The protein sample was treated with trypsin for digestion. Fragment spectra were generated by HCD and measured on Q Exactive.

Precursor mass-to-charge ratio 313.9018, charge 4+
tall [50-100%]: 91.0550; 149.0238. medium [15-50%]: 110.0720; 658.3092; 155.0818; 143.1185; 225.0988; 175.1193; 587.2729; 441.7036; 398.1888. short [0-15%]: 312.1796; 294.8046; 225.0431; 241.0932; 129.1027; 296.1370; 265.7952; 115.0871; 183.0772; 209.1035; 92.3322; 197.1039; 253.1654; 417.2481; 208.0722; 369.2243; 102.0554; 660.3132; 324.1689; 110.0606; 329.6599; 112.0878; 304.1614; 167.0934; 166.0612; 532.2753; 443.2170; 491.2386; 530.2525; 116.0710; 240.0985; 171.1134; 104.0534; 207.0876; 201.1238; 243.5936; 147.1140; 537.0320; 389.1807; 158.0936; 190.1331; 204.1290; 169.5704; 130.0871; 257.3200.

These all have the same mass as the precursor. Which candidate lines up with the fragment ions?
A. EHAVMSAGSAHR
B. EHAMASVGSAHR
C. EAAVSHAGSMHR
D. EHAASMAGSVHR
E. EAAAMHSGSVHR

Chosen: C (EAAVSHAGSMHR). b and y ions matched in the spectrum: 2 for A, 2 for B, 12 for C, 2 for D and 3 for E.

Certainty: 0.99
Annotation:
  175.1193 y1+
  312.1796 y2+
  443.2170 y3+
  530.2525 y4+
  587.2729 y5+
  658.3092 y6+
  329.6599 y6++
  398.1888 y7++
  265.7952 y7+++
  441.7036 y8++
  294.8046 y8+++
  491.2386 y9++
  158.0936 y1-NH3+
  389.1807 y7-H2O++
  183.0772 b2-H2O+
  102.0554 a1+
  296.1370 int(SHA)
  324.1689 int(VSH)
  104.0534 immonium M
  110.0720 immonium H
  112.0878 immonium R-NH3